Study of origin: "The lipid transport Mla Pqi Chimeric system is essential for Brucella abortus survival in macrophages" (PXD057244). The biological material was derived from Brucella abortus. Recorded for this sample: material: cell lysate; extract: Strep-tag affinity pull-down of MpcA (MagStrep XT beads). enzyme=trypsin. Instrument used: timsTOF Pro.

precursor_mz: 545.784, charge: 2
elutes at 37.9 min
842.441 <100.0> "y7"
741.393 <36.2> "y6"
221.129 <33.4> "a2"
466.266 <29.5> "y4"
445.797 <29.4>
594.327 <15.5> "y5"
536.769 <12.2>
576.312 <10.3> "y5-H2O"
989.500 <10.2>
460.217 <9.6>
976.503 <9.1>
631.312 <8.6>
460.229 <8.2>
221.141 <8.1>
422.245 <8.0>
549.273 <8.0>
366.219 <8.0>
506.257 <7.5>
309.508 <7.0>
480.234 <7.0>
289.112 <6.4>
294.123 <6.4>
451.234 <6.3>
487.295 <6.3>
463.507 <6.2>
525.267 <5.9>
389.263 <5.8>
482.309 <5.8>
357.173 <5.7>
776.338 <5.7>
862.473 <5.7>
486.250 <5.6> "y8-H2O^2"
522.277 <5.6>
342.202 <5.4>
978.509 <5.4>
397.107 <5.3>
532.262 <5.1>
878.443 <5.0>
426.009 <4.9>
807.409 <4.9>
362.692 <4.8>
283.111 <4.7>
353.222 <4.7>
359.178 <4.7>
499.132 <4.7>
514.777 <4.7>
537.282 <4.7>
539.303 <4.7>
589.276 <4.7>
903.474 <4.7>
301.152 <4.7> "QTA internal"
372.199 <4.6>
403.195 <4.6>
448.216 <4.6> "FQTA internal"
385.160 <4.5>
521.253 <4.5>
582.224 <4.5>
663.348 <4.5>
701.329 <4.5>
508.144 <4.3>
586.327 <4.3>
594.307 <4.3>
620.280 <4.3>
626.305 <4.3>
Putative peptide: TFTFQTAFK
Probability: 99%
Next best: none in contention
Mods: none
Chemical formula: C53H75N11O14
Monoisotopic mass: 1089.5495 Da
Bonds covered: 4 of 8
Organism: Brucella abortus
Precursor neutral mass: 1089.553 Da